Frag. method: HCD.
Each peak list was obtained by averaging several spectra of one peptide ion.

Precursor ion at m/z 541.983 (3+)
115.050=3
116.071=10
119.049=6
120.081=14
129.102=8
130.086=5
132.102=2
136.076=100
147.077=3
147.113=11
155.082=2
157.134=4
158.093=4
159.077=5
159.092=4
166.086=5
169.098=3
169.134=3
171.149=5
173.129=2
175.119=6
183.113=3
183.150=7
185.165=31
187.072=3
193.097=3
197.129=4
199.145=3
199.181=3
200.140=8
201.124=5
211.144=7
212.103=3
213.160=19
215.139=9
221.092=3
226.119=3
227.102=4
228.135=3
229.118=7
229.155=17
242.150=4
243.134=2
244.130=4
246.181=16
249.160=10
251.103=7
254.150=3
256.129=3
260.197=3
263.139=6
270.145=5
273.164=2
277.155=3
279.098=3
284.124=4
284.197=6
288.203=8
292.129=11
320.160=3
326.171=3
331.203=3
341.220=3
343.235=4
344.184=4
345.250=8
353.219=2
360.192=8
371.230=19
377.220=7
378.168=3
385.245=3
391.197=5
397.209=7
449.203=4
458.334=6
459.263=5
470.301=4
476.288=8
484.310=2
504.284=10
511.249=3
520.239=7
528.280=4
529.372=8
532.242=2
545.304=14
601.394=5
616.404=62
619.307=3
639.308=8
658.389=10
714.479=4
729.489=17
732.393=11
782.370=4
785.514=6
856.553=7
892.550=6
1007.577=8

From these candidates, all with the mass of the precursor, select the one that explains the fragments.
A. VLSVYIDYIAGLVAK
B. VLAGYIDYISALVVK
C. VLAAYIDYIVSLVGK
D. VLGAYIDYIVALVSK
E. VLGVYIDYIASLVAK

Option B.

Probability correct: 0.99
What each peak is:
136.076  Y immonium
616.404  y6
185.165  a2
213.160  b2
371.230  internal SALV
729.489  y7
229.155  y2-NH3
246.181  y2
147.113  y1
292.129  internal AGY
732.393  b7
504.284  b5
249.160  internal YI-CO
129.102  y1-H2O
529.372  y5
345.250  y3
476.288  a5
1007.577  y9
251.103  internal DY-CO
229.118  internal ID
284.197  b3
458.334  y4
892.550  y8
201.124  internal IS
130.086  y1-NH3
171.149  internal VV-CO
159.077  internal SA
449.203  internal GYID
242.150  internal LAG
221.092  internal GY
279.098  internal DY
193.097  internal GY-CO
183.113  internal IS-H2O
199.145  internal VV
277.155  internal YI
385.245  internal ISAL
341.220  b4
173.129  y3++